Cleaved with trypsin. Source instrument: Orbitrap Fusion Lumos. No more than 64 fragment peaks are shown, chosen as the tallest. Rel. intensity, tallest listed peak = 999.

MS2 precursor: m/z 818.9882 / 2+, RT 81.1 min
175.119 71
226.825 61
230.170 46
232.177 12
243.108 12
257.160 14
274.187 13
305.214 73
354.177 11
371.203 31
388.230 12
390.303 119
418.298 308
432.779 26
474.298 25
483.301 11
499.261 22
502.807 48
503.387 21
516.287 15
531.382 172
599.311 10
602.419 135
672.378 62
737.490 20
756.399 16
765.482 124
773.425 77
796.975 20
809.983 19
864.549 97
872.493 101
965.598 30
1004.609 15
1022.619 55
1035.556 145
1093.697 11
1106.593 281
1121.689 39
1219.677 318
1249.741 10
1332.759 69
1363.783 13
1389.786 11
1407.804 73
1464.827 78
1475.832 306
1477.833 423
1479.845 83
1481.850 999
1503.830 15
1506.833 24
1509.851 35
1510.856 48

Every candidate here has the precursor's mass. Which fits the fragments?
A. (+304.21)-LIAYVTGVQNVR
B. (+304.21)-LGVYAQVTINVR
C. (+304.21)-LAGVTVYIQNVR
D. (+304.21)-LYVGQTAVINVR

Best fit: A
b and y ions with a match: 20 for A, 7 for B, 9 for C and 7 for D.

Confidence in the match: 0.99
Annotation: y_1 +R (175.12); y_2 +V (274.19); y_3 +N (388.23); y_4 +Q (516.29); y_6 +GV (672.38); y_7 +T (773.43); y_8 +V (872.49); y_9 +Y (1035.56); y_10 +A (1106.59); y_11 +I (1219.68); b_1 +(+304.21)-L (418.30); b_2 +I (531.38); b_3 +A (602.42); b_4 +Y (765.48); b_5 +V (864.55); b_6 +T (965.60); b_7 +G (1022.62); b_8 +V (1121.69); b_9 +Q (1249.74); b_10 +N (1363.78); y_2-NH3 (257.16); y_3-NH3 (371.20); y_4-NH3 (499.26); y_7-NH3 (756.40); b_7-H2O (1004.61); a_1 (390.30); a_2 (503.39); a_4 (737.49); a_8 (1093.70); precursor-H2O(2+) (809.98); QN internal (243.11); whole tag (305.21)